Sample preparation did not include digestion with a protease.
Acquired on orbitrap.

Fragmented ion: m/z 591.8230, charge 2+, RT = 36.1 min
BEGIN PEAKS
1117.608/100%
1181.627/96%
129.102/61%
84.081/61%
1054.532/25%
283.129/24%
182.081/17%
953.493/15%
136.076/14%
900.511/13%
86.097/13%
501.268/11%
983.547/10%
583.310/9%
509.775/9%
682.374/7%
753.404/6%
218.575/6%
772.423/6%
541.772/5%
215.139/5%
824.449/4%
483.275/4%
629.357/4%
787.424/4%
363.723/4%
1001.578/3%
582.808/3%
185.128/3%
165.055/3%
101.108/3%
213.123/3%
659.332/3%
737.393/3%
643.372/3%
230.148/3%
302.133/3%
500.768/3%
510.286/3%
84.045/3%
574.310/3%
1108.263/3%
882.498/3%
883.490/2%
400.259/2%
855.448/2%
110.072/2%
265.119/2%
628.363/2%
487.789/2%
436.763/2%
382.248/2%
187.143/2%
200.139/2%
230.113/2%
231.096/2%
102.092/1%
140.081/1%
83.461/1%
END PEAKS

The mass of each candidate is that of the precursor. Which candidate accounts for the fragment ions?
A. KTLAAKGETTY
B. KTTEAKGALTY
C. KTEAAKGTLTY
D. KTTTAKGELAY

Candidate C: KTEAAKGTLTY. Matches among the b and y ions: 7 for A, 8 for B, 13 for C and 5 for D.

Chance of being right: 0.99
Fragment assignments: 182.08 y1, 283.13 y2, 682.37 y6, 753.40 y7, 824.45 y8, 953.49 y9, 1054.53 y10, 230.15 b2, 501.27 b5, 629.36 b6, 787.42 b8, 900.51 b9, 1001.58 b10, 265.12 y2-18, 213.12 b2-17, 882.50 b9-18, 883.49 b9-17, 983.55 b10-18, 101.11 a1, 582.81 parent-18(2+), 583.31 parent-17(2+), 302.13 int TEA, 84.05 immonium E-18, 84.08 immonium K-17, 86.10 immonium L/I, 136.08 immonium Y